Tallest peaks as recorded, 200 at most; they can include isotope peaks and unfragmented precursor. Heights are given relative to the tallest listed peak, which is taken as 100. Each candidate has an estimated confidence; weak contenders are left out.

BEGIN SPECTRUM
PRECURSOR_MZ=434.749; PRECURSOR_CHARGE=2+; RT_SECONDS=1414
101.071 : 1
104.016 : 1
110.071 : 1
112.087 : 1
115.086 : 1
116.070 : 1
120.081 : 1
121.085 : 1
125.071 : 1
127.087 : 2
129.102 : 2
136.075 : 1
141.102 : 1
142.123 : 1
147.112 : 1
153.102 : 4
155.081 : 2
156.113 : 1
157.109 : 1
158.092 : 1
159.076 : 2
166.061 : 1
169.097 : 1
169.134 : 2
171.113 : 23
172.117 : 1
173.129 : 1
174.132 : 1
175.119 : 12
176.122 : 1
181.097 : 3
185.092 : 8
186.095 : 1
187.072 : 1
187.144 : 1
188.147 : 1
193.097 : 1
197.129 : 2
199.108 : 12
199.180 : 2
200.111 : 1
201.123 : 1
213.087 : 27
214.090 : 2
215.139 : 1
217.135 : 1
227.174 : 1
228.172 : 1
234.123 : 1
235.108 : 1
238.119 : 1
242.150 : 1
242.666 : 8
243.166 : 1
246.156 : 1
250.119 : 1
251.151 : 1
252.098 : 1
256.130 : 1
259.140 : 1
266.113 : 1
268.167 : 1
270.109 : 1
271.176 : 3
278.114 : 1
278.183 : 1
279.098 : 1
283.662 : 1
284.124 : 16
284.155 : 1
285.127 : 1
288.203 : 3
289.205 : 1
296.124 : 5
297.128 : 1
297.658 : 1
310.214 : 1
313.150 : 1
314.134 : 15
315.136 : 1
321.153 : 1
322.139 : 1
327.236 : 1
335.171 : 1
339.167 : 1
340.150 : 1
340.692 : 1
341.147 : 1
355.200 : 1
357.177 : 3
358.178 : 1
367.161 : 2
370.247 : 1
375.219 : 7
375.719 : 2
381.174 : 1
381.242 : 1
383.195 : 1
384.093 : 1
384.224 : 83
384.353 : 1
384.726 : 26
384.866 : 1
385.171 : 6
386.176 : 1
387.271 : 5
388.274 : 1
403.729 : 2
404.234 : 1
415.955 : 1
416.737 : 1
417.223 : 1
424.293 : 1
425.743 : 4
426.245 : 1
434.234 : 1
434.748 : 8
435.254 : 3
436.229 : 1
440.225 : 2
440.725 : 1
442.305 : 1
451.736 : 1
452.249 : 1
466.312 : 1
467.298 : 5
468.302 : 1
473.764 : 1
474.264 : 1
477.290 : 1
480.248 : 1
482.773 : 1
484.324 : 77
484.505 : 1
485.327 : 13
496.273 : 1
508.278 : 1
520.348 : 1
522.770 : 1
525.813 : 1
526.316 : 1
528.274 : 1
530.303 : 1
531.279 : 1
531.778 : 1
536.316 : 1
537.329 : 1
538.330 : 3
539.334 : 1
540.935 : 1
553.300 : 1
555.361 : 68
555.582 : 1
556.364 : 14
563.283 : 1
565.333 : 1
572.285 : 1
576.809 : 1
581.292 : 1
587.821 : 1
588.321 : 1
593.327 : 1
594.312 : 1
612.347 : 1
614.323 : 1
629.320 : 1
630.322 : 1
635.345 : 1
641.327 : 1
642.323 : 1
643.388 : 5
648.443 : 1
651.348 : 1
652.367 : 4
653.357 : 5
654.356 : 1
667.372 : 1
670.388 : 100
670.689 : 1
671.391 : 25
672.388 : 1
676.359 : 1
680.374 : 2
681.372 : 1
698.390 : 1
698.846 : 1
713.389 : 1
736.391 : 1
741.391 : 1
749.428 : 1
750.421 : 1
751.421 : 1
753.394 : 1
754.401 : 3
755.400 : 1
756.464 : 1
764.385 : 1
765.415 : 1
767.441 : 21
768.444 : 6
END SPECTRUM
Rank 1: TPDAPVLR
Probability correct: 0.99
Cleavages seen: 7 of 7
Protein match: Pyruvate flavodoxin/ferredoxin oxidoreductase domain protein (Amuc_0799, B2UQ98)
Precursor neutral mass: 867.483 Da
Specificity: one end was not made by the enzyme
Marked peaks:
m/z 112.087: imm R-NH3
m/z 141.102: internal AP-CO
m/z 157.109: y1-H2O
m/z 158.092: y1-NH3
m/z 159.076: internal DA-CO
m/z 169.097: internal AP
m/z 169.134: internal PV-CO
m/z 171.113: a2
m/z 172.117: a2 M+1
m/z 175.119: y1
m/z 176.122: y1 M+1
m/z 181.097: b2-H2O
m/z 185.092: internal PD-CO
m/z 186.095: internal PD-CO M+1
m/z 187.072: internal DA
m/z 197.129: internal PV
m/z 199.108: b2
m/z 200.111: b2 M+1
m/z 213.087: internal PD
m/z 214.090: internal PD M+1
m/z 242.666: y4 2+
m/z 243.166: y4 2+ M+1
m/z 268.167: internal APV
m/z 271.176: y2-NH3
m/z 278.183: y5 2+
m/z 284.124: internal PDA
m/z 285.127: internal PDA M+1
m/z 288.203: y2
m/z 289.205: y2 M+1
m/z 296.124: b3-H2O
m/z 297.128: b3-H2O M+1
m/z 310.214: internal PVL
m/z 314.134: b3
m/z 315.136: b3 M+1
m/z 357.177: a4
m/z 358.178: a4 M+1
m/z 367.161: b4-H2O
m/z 370.247: y3-NH3
m/z 375.219: y7-H2O 2+
m/z 375.719: y7-H2O 2+ M+1
m/z 381.174: internal PDAP
m/z 383.195: internal DAPV
m/z 384.224: y7 2+
m/z 384.726: y7 2+ M+1
m/z 385.171: b4
m/z 386.176: b4 M+1
m/z 387.271: y3
m/z 388.274: y3 M+1
m/z 425.743: precursor-H2O 2+
m/z 426.245: precursor-H2O 2+ M+1
m/z 434.748: precursor 2+
m/z 435.254: precursor 2+ M+1
m/z 466.312: y4-H2O
m/z 467.298: y4-NH3
m/z 468.302: y4-NH3 M+1
m/z 480.248: internal PDAPV
m/z 484.324: y4
m/z 485.327: y4 M+1
m/z 538.330: y5-NH3
m/z 539.334: y5-NH3 M+1
m/z 553.300: a6
m/z 555.361: y5
m/z 556.364: y5 M+1
m/z 563.283: b6-H2O
m/z 581.292: b6
m/z 593.327: internal PDAPVL
m/z 653.357: y6-NH3
m/z 654.356: y6-NH3 M+1
m/z 670.388: y6
m/z 671.391: y6 M+1
m/z 749.428: y7-H2O
m/z 750.421: y7-NH3
m/z 751.421: y7-NH3 M+1
m/z 767.441: y7
m/z 768.444: y7 M+1

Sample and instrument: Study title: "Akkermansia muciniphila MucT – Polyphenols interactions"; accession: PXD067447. The sample is from Akkermansia muciniphila ATCC BAA-835. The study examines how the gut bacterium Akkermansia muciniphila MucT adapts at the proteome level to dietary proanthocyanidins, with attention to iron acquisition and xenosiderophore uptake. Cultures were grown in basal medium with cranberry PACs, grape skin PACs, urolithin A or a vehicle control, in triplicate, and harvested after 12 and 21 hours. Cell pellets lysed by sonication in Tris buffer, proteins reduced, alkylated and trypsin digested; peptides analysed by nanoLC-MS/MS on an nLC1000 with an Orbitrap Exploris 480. Sample conditions: strain: MucT (ATCC BAA-835); material: cells; medium: basal medium; treatment: vehicle control; time: 12 h. The proteins were cleaved with trypsin. Spectra from Orbitrap Exploris 480, fragmentation method HCD.